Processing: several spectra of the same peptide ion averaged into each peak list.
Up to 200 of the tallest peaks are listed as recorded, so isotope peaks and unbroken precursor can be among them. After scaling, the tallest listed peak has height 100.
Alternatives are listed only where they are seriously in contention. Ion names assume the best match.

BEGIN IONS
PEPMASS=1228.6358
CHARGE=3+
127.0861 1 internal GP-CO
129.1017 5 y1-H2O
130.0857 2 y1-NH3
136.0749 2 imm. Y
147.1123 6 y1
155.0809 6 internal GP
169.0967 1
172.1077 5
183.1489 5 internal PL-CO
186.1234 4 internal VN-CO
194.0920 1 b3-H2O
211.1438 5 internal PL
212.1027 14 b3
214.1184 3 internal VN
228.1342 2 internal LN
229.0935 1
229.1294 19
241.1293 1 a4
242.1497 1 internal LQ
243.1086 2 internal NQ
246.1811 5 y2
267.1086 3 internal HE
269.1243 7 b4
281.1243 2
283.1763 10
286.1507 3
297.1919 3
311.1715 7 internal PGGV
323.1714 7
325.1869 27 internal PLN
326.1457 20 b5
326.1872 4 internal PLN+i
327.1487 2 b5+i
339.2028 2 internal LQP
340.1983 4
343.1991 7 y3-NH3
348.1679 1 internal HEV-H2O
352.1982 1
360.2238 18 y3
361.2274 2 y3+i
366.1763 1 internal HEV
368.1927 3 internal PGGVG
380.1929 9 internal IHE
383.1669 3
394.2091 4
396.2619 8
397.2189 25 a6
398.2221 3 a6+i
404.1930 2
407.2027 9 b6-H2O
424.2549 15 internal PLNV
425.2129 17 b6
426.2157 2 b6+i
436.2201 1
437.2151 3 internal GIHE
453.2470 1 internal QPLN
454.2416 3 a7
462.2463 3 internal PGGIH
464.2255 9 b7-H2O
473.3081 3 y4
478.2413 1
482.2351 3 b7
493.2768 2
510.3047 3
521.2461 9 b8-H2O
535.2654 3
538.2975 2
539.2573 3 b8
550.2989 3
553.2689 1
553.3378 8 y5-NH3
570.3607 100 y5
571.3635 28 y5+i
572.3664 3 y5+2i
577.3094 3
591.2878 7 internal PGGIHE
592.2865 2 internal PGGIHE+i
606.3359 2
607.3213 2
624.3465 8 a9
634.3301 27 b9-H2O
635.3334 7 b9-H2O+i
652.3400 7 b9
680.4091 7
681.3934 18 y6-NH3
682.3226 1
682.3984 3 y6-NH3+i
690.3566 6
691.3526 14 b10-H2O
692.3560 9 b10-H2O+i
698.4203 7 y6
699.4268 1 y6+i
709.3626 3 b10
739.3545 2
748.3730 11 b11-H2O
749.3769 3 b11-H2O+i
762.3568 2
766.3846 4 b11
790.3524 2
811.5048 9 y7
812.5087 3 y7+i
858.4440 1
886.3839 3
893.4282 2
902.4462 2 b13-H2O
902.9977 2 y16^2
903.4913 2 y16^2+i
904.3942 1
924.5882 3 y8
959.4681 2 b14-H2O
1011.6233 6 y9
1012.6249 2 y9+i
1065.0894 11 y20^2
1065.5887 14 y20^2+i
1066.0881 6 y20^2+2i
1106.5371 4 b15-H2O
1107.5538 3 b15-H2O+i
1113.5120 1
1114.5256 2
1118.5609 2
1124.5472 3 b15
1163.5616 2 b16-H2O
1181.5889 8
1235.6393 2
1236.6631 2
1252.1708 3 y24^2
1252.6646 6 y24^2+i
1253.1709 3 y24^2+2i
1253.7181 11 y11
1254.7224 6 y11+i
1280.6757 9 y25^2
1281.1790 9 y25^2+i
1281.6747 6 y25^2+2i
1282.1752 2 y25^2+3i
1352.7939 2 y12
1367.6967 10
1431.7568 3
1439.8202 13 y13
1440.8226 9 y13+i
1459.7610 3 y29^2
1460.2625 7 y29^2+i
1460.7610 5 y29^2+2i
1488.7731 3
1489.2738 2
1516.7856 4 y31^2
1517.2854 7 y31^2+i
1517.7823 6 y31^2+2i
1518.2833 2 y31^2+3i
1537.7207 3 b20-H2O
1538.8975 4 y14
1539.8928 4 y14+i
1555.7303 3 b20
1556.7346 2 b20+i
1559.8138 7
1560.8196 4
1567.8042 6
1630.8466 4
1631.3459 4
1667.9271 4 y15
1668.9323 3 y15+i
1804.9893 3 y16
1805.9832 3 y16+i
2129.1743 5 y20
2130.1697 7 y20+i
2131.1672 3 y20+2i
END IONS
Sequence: GGPGGVGGLGGPGGFGPGGYPGGIHEVSVNQSLLQPLNVK
Assignment confidence: very high
Modifications: none
Chemical formula: C164H255N47O50
Theoretical neutral mass: 3682.8856 Da
Cleavages seen: 27 of 39
Protein: Keratin, type II cytoskeletal 2 epidermal (KRT2, P35908)
Organism: Homo sapiens
Residues whose order the peaks leave open: G1-P3, P12-F15, P17-Y20, P21-I24, N30-Q31

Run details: The material is from Homo sapiens. How were the ions fragmented? By HCD.